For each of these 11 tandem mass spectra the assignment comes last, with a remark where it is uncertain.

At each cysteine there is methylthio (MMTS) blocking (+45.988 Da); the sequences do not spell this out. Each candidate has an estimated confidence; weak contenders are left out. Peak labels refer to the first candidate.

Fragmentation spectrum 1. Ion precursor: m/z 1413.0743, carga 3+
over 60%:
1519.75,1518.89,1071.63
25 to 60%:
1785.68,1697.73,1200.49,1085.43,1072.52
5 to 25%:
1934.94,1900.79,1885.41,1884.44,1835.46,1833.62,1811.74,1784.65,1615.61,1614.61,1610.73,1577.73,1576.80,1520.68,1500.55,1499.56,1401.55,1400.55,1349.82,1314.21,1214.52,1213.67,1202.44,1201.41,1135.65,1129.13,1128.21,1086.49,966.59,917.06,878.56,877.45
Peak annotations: 877.45: y_6, 1214.52: y_9 +EHA, 1400.55: y_10 +W, 1499.56: y_11 +V, 1614.61: y_12 +D, 1784.65: y_14 +GI, 966.59: y_15^2+ +F, 1071.63: y_17^2+ +PL, 1128.21: y_18^2+ +I, 1314.21: y_22^2+, 1349.82: y_23^2+ +A, 1518.89: y_26^2+ +PLQ, 1697.73: y_29^2+ +NQD, 1884.44: y_33^2+, 1200.49: b_11, 1811.74: b_17, 1085.43: y_8 or b_10, 1576.80: b_29^2+ or y_27^2+, 1201.41: b_11 iso1, 1401.55: y_10 iso1, 1500.55: y_11 iso1, 1615.61: y_12 iso1, 1785.68: y_14 iso1
Possible identities: {"KLQVTTTANQDPLQATTGLIPLFGIDVWEHAYYLQYK as its M+1 isotope": "85%", "KLQVTTTAN(deam)QDPLQATTGLIPLFGIDVWEHAYYLQYK": "5%"}
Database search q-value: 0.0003
Order taken from the database: K1-V4, T5-A8, N9-D11, P12-Q14, G18-L19, P21-L22, G24-I25, E29-A31, Y32-K37

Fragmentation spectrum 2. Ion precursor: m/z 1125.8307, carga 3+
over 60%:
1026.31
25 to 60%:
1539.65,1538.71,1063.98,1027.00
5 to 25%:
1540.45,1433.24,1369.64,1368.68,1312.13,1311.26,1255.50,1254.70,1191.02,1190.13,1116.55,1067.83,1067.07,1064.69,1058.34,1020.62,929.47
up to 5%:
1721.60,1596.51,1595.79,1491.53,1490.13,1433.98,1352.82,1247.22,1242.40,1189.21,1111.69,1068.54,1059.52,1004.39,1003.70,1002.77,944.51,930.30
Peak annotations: 1004.39: y_8, 929.47: y_17^2+, 1067.07: y_19^2+ +QF, 1116.55: y_20^2+ +V, 1190.13: y_21^2+ +F, 1254.70: y_22^2+ +E, 1311.26: y_23^2+ +L, 1368.68: y_24^2+ +D, 1490.13: y_26^2+ +NE, 1538.71: y_27^2+ +P, 1026.31: y_27^3+, 1063.98: y_28^3+ +L
Possible identities: {"ANLPNEDLEFVQFHPTGIYGAGCLMTEGCR as its M+1 isotope": "85%", "none of these": "15%"}
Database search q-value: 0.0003
Order taken from the database: A1-N2, N5-E6, Q12-F13, H14-G22, C23-R30

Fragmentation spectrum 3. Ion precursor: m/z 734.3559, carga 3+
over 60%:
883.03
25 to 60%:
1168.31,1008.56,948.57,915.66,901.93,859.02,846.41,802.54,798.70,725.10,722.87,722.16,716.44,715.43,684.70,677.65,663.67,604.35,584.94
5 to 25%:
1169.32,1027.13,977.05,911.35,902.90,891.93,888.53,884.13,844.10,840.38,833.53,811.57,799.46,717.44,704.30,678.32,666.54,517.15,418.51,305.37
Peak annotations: 517.15: y_5, 604.35: y_6 +S, 846.41: y_8 +IE, 840.38: b_7, 911.35: b_8 +A, 1168.31: b_10 +QE, 584.94: b_10^2+, 677.65: b_11^2+ +W, 798.70: b_13^2+ +IE, 891.93: b_15^2+ +SV, 948.57: b_16^2+ +L, 977.05: b_17^2+ +G, 833.53: b_14-H2O^2+, 883.03: b_15-H2O^2+, 1169.32: b_10 iso1
Possible identities: {"NPQQDQEAQEWIESVLGTK as its M+1 isotope": "90%"}
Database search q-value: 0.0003
From protein: Transgelin (BEMITA_LOCUS6531, A0A9P0A9B9)
Location: 16-34
Organism: Bemisia tabaci
Order taken from the database: N1-E7, Q9-E10, I12-E13, T18-K19

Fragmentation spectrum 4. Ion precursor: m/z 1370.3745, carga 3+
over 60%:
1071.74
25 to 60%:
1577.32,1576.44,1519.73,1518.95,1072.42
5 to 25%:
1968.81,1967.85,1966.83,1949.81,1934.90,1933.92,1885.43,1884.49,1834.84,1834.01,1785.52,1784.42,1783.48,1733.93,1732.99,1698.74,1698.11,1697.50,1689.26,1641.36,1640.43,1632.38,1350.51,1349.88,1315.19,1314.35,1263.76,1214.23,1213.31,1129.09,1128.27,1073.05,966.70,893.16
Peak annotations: 1784.42: y_14, 893.16: y_14^2+, 966.70: y_15^2+ +F, 1071.74: y_17^2+ +PL, 1128.27: y_18^2+ +I, 1213.31: y_20^2+ +GL, 1263.76: y_21^2+ +T, 1314.35: y_22^2+ +T, 1349.88: y_23^2+ +A, 1518.95: y_26^2+ +PLQ, 1576.44: y_27^2+ +D, 1640.43: y_28^2+ +Q, 1732.99: y_30^2+ +AN, 1783.48: y_31^2+ +T, 1834.01: y_32^2+ +T, 1884.49: y_33^2+ +T, 1933.92: y_34^2+ +V, 1072.42: b_10, 1966.83: b_19, 1698.11: b_31^2+, 1949.81: b_19-NH3, 1785.52: y_14 iso1, 1967.85: b_19 iso1
Possible identities: {"LQVTTTANQDPLQATTGLIPLFGIDVWEHAYYLQYK as its M+1 isotope": "98%"}
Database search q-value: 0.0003
Order taken from the database: L1-Q2, A7-N8, P11-Q13, G17-L18, P20-L21, G23-Y31, Y32-K36

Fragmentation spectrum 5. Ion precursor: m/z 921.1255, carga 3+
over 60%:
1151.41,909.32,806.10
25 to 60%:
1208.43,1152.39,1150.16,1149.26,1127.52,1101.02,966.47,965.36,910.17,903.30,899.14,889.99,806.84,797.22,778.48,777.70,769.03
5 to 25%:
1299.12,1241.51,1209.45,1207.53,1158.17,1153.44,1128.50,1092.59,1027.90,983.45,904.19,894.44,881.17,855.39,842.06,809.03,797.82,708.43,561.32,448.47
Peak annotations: 561.32: y_5, 708.43: y_6 +F, 855.39: y_7 +F, 983.45: y_8 +Q, 1127.52: y_10 +GS, 777.70: y_14^2+, 806.10: y_15^2+ +G, 842.06: y_16^2+ +A, 899.14: y_17^2+ +N, 894.44: b_9, 965.36: b_10 +A, 1207.53: b_13 +NAG, 889.99: b_19^2+, 1027.90: b_21^2+ +QF, 1101.02: b_22^2+ +F, 1208.43: b_24^2+ +IT, 809.03: b_17-H2O^2+, 1299.12: b_26-H2O^2+, 1128.50: y_10 iso1
Possible identities: {"HTGPGILSMANAGPNTN(deam)GSQFFITTVK": "45%", "HTGPGILSMANAGPN(deam)TNGSQFFITTVK": "25%", "HTGPGILSMAN(deam)AGPNTNGSQFFITTVK": "20%", "none of these": "10%"}

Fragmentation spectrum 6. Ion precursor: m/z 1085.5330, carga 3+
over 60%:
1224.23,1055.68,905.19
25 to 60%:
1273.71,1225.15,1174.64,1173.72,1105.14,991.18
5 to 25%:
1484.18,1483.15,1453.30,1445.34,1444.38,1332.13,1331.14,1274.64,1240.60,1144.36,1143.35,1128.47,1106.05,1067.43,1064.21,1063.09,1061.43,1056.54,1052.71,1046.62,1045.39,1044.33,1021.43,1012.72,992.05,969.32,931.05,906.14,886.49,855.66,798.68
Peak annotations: 886.49: y_7, 1128.47: y_9 +LE, 798.68: y_13^2+, 855.66: y_14^2+ +N, 905.19: y_15^2+ +V, 991.18: y_17^2+ +GD, 1055.68: y_18^2+ +E, 1105.14: y_19^2+ +V, 1173.72: y_20^2+ +H, 1224.23: y_21^2+ +T, 1273.71: y_22^2+ +V, 1331.14: y_23^2+ +D, 931.05: y_24^3+ +E, 1453.30: y_25^2+ +D, 969.32: y_25^3+, 1061.43: y_27^3+ +FE, 1044.33: b_9, 1143.35: b_10 +V, 1063.09: b_19^2+, 1240.60: b_22^2+ +LEI, 1483.15: b_26^2+, 1444.38: y_25-H2O^2+ or b_13, 1144.36: b_10 iso1
Possible identities: {"AFEDEDVTHVEGDVNPVRDLEIINEELR as its M+2 isotope": "99%"}
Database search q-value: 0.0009
From protein: Obg-like ATPase 1 (BEMITA_LOCUS12473, A0A9P0F9Q9)
Location: 125-152
Organism: Bemisia tabaci
Order taken from the database: F2-E3, G12-D13, P16-D19, L20-E21, I23-E26, L27-R28

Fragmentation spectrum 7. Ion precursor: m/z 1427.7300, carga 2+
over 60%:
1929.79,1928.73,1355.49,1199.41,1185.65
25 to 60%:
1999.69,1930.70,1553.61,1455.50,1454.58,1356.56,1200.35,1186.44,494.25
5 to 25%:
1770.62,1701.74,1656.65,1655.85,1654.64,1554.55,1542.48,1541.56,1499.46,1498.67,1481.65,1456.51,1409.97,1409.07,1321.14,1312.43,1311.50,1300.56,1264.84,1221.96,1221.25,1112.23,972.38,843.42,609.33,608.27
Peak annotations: 494.25: y_4, 843.42: y_7 +AYD, 972.38: y_8 +E, 1199.41: y_10 +NL, 1355.49: y_12 +GV, 1454.58: y_13 +V, 1553.61: y_14 +V, 1928.73: y_17 +PMF, 1999.69: y_18 +A, 1185.65: y_22^2+, 1221.25: y_23^2+ +A, 1264.84: y_24^2+ +S, 1321.14: y_25^2+ +I, 1300.56: b_13, 1498.67: b_15 +VV, 1654.64: b_17 +GV, 1481.65: b_15-NH3, 1200.35: y_10 iso1, 1356.56: y_12 iso1, 1455.50: y_13 iso1, 1554.55: y_14 iso1, 1929.79: y_17 iso1
Possible identities: {"VIISAPSADAPMFVVGVNLEAYDPSYK as its M+1 isotope": "99%"}
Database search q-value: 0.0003
From protein: Glyceraldehyde-3-phosphate dehydrogenase (BEMITA_LOCUS8177, M9V879)
Location: 116-142
Organism: Bemisia tabaci
Order taken from the database: V1-I2, P6-D9, P11-F13, G16-V17, N18-L19, A21-D23, P24-K27

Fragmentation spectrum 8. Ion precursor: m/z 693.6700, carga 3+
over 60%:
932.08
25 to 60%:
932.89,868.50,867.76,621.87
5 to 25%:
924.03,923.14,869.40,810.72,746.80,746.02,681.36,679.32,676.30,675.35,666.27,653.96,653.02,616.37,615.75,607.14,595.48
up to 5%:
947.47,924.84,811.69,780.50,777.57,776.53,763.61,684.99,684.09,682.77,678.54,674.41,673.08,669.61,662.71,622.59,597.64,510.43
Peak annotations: 510.43: y_8^2+, 653.02: y_11^2+ +DAV, 746.02: y_12^2+ +W, 810.72: y_13^2+ +E, 867.76: y_14^2+ +D, 932.08: y_15^2+ +Q, 621.87: y_15^3+, 923.14: y_15-H2O^2+
Possible identities: {"TLQDEWDAVMLHSFTQR as its M+2 isotope": "98%"}
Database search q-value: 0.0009
From protein: Pre-mRNA-processing factor 19 (BEMITA_LOCUS13071, A0A9P0F8Z6)
Location: 75-91
Organism: Bemisia tabaci
Order taken from the database: T1-L2, D7-V9, M10-R17

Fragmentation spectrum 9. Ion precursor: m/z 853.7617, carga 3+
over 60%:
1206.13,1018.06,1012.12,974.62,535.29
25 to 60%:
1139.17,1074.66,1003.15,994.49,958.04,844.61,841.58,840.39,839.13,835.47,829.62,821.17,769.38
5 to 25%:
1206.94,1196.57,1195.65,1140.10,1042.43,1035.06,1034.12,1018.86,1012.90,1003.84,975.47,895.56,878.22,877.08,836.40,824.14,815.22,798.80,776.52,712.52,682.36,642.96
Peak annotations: 535.29: y_4, 682.36: y_5 +M(ox), 769.38: y_6 +S, 840.39: y_7 +A, 1042.43: y_9 +MA, 824.14: b_15^2+, 1012.12: b_19^2+, 1206.13: b_22^2+ +PQY, 1003.15: b_19-H2O^2+
Possible identities: {"YKPTDATTNPSLILMAASM(ox)PQYK as its M+2 isotope": "70%", "YKPTDATTNPSLILM(ox)AASMPQYK as its M+2 isotope": "15%", "YKPTDATTN(deam)PSLILMAASM(ox)PQYK as its M+1 isotope": "5%"}
From protein: Transaldolase (BEMITA_LOCUS5308, A0A7S5HG88)
Location: 37-59
Organism: Bemisia tabaci

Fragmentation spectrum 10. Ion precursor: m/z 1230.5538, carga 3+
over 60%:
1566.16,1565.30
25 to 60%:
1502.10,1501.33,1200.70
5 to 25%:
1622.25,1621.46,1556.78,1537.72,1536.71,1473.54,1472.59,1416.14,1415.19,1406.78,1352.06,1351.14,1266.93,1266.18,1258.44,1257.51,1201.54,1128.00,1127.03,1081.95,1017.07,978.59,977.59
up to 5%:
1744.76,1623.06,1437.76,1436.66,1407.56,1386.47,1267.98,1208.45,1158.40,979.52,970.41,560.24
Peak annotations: 977.59: y_9, 1017.07: y_18^2+, 1127.03: y_20^2+ +GY, 1200.70: y_21^2+ +F, 1266.18: y_22^2+ +M, 1351.14: y_24^2+ +GL, 1415.19: y_25^2+ +Q, 1472.59: y_26^2+ +D, 1501.33: y_27^2+ +G, 1536.71: y_28^2+ +A, 1565.30: y_29^2+ +G, 1744.76: y_32^2+ +DMI, 560.24: b_5, 1158.40: b_12, 1436.66: b_14 +MF, 970.41: b_10-H2O, 978.59: y_9 iso1, 1437.76: b_14 iso1
Possible identities: {"AEDMIGAGDQGLMFGYATDETEECMPLTVVLAHK as its M+1 isotope": "90%"}
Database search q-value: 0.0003
From protein: S-adenosylmethionine synthase (BEMITA_LOCUS1264, A0A9P0C4E1)
Location: 142-175
Organism: Bemisia tabaci
Order taken from the database: A1-E2, D3-I5, G11-L12, G15-Y16, A17-M25, P26-K34

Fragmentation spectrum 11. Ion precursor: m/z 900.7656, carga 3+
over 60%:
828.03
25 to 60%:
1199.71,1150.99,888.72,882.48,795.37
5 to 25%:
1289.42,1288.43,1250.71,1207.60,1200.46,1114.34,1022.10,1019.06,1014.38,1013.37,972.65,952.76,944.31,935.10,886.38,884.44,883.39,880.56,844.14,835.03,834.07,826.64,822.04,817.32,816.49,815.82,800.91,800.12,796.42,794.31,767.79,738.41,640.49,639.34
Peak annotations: 639.34: y_5, 738.41: y_6 +V, 795.37: y_7 +G, 882.48: y_8 +S, 1013.37: y_9 +M, 1114.34: y_10 +T, 1288.43: y_12 +SS, 1019.06: y_19^2+, 1150.99: y_21^2+ +TY, 767.79: y_21^3+, 800.12: y_22^3+ +P, 834.07: y_23^3+ +T, 844.14: b_16^2+, 972.65: b_19-H2O^2+, 1022.10: b_20-H2O^2+, 1199.71: y_22^2+ or b_11, 640.49: y_5 iso1, 796.42: y_7 iso1, 883.39: y_8 iso1, 1014.38: y_9 iso1, 1289.42: y_12 iso1
Possible identities: {"LSTPTYGDLNHLVSSTMSGVTTCLR as its M+1 isotope": "80%", "LSTPTYGDLN(deam)HLVSSTMSGVTTCLR": "10%"}
From protein: Tubulin beta chain (BEMITA_LOCUS14220, A0A9P0F9Z1)
Location: 218-242
Organism: Bemisia tabaci

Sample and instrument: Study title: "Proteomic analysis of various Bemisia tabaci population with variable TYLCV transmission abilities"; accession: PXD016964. The sample originates from Bemisia tabaci. Conditions of this sample: material: whole adult insects; medium: cotton seedlings. Digestion of the proteins employed trypsin. The mass spectrometer was LTQ Orbitrap Velos. The fragment scans are low resolution (about ±0.5 m/z).